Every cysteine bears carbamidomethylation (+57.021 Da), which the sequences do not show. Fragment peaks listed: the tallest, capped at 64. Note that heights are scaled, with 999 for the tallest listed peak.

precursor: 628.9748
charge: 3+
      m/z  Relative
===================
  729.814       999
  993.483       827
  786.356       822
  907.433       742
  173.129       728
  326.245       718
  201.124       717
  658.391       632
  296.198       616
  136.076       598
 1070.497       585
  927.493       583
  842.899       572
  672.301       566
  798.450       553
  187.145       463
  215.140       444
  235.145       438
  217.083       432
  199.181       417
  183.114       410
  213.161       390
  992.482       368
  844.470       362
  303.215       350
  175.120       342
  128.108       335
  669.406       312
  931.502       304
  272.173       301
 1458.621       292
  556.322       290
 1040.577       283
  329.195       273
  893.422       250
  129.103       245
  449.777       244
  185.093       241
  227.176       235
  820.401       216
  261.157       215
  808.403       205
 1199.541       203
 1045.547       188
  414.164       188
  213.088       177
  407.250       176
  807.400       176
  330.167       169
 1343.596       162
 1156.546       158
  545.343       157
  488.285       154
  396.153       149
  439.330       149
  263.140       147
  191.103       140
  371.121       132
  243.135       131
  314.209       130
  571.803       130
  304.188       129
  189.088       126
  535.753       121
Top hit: VTLLDGSEYSCDLEKR
Certainty: very strong
PTMs: only the fixed ones; Elemental formula: C79H129N21O30S; Cleavages seen: 12 of 15; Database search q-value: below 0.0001
Matched peaks: immonium Y (136.08); a2+ (173.13); y1+ (175.12); b2-H2O+ (183.11); internal-TL-CO (187.15); internal-SE-CO (189.09); internal-LL-CO (199.18); b2+ (201.12); internal-TL (215.14); internal-SE (217.08); internal-LL (227.18); internal-LE (243.14); b3-H2O+ (296.20); y2+ (303.22); b3+ (314.21); y8++ (535.75); y4+ (545.34); y11++ (672.30); y12++ (729.81); y13++ (786.36); y6+ (820.40); y14++ (842.90); y15++ (893.42); y7+ (907.43); y8+ (1070.50); y9+ (1199.54); y11+ (1343.60); y12+ (1458.62)

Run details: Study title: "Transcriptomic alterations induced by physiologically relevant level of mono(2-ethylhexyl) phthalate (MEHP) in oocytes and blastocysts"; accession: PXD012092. This one is from Bos taurus. Recorded for this sample: material: in vitro matured oocytes (pool of 200). Protease for the digest: trypsin. Spectrometer: Q Exactive.